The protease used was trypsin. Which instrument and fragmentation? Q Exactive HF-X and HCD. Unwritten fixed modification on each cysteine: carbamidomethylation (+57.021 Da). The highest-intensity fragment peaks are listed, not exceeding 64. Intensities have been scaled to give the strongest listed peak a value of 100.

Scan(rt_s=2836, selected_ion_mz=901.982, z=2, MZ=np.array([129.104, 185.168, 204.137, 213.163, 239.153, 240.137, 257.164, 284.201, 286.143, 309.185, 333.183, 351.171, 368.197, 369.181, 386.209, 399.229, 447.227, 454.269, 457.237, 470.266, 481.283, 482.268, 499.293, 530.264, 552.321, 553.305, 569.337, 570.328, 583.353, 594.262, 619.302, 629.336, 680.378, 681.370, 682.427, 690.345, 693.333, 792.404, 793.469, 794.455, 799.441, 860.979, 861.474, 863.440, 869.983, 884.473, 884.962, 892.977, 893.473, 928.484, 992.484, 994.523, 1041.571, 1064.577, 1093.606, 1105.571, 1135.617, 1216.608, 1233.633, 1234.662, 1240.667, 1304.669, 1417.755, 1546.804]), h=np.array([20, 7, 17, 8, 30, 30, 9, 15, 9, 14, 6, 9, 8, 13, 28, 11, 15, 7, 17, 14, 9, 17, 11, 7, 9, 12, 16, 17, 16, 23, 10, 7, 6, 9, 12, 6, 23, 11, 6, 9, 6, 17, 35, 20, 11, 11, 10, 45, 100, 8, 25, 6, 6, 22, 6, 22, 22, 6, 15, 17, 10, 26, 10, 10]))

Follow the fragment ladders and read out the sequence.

Precursor: m/z 901.982; charge: 2+; neutral mass: 1801.949 Da.

Reading from the C-terminal end, the y series starts at water plus a proton (19.018):
y2 204.137: +185.119 = possibly G + K (order not shown)
y3 333.183: +129.046 = E
y4 447.227: +114.044 = N
y5 594.262: +147.035 = M(+15.99)
y6 693.333: +99.071 = V
y7 792.404: +99.071 = V
y8 863.440: +71.036 = A
y9 992.484: +129.044 = E
y10 1105.571: +113.087 = L/I
y11 1233.633: +128.062 = Q
y12 1304.669: +71.036 = A
y13 1417.755: +113.086 = L/I
y14 1546.804: +129.049 = E
The last y ion falls 256.15 short of MH+, which corresponds to possibly K + Q (order not shown)

b series, reading in from the N-terminus, initial value a proton (1.007):
b2 257.164: +256.157 = possibly K + Q (order not shown)
b3 386.209: +129.045 = E
b4 499.293: +113.084 = L/I
b5 570.328: +71.035 = A

Partial sequence: [256.157 Da]ELAQLEAVVM(ox)NE[185.119 Da]. Any L could be I.

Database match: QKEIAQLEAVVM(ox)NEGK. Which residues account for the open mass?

256.157 Da is QK, whose residues add up to 256.154.
185.119 Da is GK, whose residues add up to 185.116.
The whole peptide comes to 1801.924 Da, against 1801.949 measured.

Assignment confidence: 99%
Fragment ions: y1-18 129.104; y2 204.137; b2-18 239.153; b2-17 240.137; b2 257.164; y3 333.183; b3-18 368.197; b3-17 369.181; b3 386.209; int EAVV 399.229; y4 447.227; b4-18 481.283; b4-17 482.268; b4 499.293; y5-64 530.264; b5-18 552.321; b5-17 553.305; b5 570.328; y5 594.262; y6-64 629.336; b6-18 680.378; b6-17 681.370; y6 693.333; y7 792.404; b7-18 793.469; b7-17 794.455; y8-64 799.441; y8 863.440; p-64^2+ 869.983; p-18^2+ 892.977; p-17^2+ 893.473; y9-64 928.484; y9 992.484; y10-64 1041.571; b10-17 1093.606; y10 1105.571; y11-17 1216.608; y11 1233.633; y12-64 1240.667; y12 1304.669; y13 1417.755; y14 1546.804